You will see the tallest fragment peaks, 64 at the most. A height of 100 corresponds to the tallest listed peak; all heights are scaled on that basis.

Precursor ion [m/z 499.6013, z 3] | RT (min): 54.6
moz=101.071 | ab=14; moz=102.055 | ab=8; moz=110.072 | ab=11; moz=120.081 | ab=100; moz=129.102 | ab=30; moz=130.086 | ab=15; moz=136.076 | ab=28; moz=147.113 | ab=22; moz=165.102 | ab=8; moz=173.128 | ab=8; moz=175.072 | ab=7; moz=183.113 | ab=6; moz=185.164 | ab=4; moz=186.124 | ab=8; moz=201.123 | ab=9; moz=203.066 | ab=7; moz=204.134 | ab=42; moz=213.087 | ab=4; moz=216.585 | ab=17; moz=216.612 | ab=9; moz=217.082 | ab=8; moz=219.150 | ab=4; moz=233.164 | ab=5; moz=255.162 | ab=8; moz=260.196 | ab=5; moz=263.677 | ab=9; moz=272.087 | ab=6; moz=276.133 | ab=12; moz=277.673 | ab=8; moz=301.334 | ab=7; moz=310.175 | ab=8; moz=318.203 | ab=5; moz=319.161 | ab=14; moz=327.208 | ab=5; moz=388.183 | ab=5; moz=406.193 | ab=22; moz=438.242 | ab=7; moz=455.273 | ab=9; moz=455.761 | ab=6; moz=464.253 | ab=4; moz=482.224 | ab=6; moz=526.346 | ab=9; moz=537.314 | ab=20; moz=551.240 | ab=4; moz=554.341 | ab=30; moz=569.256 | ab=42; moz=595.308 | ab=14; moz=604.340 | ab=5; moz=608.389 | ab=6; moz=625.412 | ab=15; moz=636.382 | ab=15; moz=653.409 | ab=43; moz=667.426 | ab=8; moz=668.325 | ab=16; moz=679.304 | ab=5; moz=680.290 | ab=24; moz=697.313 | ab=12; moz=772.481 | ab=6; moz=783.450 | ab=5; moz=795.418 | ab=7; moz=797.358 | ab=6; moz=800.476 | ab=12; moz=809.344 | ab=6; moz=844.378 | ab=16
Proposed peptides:
* QGRIVVFQYSDGK (0.99)
Modified residues: none | Molecular formula: C67H105N19O20 | Calculated monoisotopic mass: 1495.7783 Da | Precursor error: +2.5 ppm | Cleavages seen: 9 of 12 | Taxon: Mus musculus | Order not fixed by the main ion series: Q1-I4
Explained peaks:
ion	m/z
immonium F	120.08
b6	653.41
y5	569.26
y2	204.13
b5	554.34
y1-H2O	129.10
immonium Y	136.08
y6-NH3	680.29
y1	147.11
y4	406.19
b5-NH3	537.31
y7	844.38
b6-NH3	636.38
y1-NH3	130.09
a6	625.41
a1	101.07
y3	319.16
y6	697.31
internal FQ	276.13
b7	800.48
a5	526.35
b4	455.27
y2-H2O	186.12
b5++	277.67
b4-NH3	438.24
internal SD-CO	175.07
internal SD	203.07
b8-H2O++	455.76
a7	772.48
b7-NH3	783.45
y6-H2O	679.30
b6-H2O++	318.20
b6++	327.21
y4-H2O	388.18
y5-H2O	551.24

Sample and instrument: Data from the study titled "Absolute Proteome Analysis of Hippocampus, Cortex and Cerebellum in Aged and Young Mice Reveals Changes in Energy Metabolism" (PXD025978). The sample was sourced from Mus musculus. Experimental condition: strain: C57BL/10J; extract: SDS lysate, MED FASP LysC and trypsin digest. Proteolytic enzyme: trypsin. Acquired on Q Exactive HF with HCD.